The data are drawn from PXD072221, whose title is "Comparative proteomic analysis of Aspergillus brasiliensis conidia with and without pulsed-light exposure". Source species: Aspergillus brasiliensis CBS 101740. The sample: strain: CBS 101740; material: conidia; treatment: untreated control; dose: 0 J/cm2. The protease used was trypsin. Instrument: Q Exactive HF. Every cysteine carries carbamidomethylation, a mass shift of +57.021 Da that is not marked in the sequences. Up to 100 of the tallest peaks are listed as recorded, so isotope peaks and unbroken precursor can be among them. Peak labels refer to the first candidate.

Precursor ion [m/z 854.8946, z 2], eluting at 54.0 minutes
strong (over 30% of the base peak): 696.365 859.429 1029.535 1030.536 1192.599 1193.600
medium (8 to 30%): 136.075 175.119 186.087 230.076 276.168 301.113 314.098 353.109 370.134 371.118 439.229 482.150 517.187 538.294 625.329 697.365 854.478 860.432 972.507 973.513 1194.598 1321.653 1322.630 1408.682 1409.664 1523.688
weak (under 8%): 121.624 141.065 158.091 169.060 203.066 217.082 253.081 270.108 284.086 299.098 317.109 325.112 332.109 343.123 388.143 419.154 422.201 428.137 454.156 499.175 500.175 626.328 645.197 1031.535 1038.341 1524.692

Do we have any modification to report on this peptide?
Nope.

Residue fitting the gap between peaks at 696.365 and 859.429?
Here the gap is 163.064, a match for tyrosine (Y) with its residue mass of 163.063.

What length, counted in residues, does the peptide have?
A total of 15 residues.

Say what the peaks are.
1029.535 [y9] | 859.429 [y7] | 1192.599 [y10] | 1030.536 [y9 M+1] | 696.365 [y6] | 1193.600 [y10 M+1] | 860.432 [y7 M+1] | 625.329 [y5] | 186.087 [b2] | 439.229 [y3] | 301.113 [b3] | 972.507 [y8] | 1321.653 [y11] | 1408.682 [y12] | 175.119 [y1] | 697.365 [y6 M+1] | 973.513 [y8 M+1] | 314.098 [int DSE-H2O] | 1523.688 [y13] | 230.076 [int ND] | 136.075 [imm Y] | 538.294 [y4] | 1194.598 [y10 M+2] | 371.118 [b4-NH3] | 370.134 [b4-H2O] | 517.187 [b5] | 276.168 [y2] | 1031.535 [y9 M+2] | 388.143 [b4] | 499.175 [b5-H2O] | 422.201 [y3-NH3] | 1524.692 [y13 M+1] | 626.328 [y5 M+1] | 284.086 [b3-NH3] | 217.082 [int SE] | 500.175 [b5-H2O M+1] | 169.060 [b2-NH3] | 203.066 [int DS] | 158.091 [a2] | 299.098 [int NDS-H2O] | 332.109 [int DSE] | 317.109 [int NDS]

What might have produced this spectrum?
ANDSEYGLYASVYTR (0.99)